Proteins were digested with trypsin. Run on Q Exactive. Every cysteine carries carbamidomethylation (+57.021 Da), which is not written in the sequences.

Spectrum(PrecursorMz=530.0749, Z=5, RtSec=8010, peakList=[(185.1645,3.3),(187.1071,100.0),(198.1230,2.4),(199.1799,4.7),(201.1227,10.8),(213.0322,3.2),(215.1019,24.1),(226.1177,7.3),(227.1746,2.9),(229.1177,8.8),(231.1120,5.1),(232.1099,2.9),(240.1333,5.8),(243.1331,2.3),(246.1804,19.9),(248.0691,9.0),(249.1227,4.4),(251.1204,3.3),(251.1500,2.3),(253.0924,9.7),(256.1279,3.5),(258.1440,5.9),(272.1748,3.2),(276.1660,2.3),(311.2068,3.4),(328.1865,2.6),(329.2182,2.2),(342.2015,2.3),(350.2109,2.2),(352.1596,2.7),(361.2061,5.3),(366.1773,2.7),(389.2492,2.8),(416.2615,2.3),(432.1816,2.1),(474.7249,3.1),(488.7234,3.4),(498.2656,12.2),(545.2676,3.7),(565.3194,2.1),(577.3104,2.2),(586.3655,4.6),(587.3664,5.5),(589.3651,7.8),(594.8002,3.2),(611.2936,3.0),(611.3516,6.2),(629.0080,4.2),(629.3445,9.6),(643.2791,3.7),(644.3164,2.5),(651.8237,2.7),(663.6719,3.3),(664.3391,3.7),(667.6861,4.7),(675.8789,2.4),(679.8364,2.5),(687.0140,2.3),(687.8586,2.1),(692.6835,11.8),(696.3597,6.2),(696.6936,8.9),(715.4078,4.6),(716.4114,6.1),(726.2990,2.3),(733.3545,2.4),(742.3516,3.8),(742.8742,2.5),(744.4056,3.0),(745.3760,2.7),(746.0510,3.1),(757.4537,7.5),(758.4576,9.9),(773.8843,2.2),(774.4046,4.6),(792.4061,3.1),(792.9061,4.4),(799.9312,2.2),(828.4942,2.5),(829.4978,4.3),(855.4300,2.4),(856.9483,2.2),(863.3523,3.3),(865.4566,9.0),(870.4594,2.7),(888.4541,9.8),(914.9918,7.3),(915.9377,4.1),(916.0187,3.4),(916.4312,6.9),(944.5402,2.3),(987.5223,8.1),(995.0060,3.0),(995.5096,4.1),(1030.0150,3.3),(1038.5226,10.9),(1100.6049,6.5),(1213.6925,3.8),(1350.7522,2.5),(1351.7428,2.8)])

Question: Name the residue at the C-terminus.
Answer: That is lysine (K).

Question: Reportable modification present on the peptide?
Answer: No modification to report.

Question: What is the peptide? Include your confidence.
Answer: DVLGSVSCVNQHHLLVNYLHDVK
ID confidence: 99%

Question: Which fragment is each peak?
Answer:
- a(2), 187.1071
- LL-CO internal, 199.1799
- b(2), 215.1019
- LL internal, 227.1746
- LGS-H2O internal, 240.1333
- y(2), 246.1804
- SC internal, 248.0691
- HL internal, 251.1500
- HD internal, 253.0924
- LGS internal, 258.1440
- b(3), 328.1865
- HDV internal, 352.1596
- y(3), 361.2061
- LHD internal, 366.1773
- y(4), 498.2656
- y(14)³⁺, 577.3104
- y(5), 611.3516
- y(16)³⁺, 663.6719
- y(11)²⁺, 675.8789
- y(17)³⁺, 692.6835
- y(12)²⁺, 744.4056
- y(6), 774.4046
- y(13)-NH3²⁺, 799.9312
- y(14)-NH3²⁺, 856.9483
- y(14)²⁺, 865.4566
- y(7), 888.4541
- y(15)²⁺, 914.9918
- y(8), 987.5223
- y(16)²⁺, 995.0060
- y(16)²⁺ 13C, 995.5096
- y(17)-NH3²⁺, 1030.0150
- y(17)²⁺, 1038.5226
- y(9), 1100.6049
- y(10), 1213.6925
- y(11), 1350.7522
Another precursor seems to contribute: DLLEGLLQR, 2+, precursor 528.81. Ions: b(2) 229.1177, b(3) 342.2015, y(3) 416.2615, y(5) 586.3655, y(6) 715.4078, y(7) 828.4942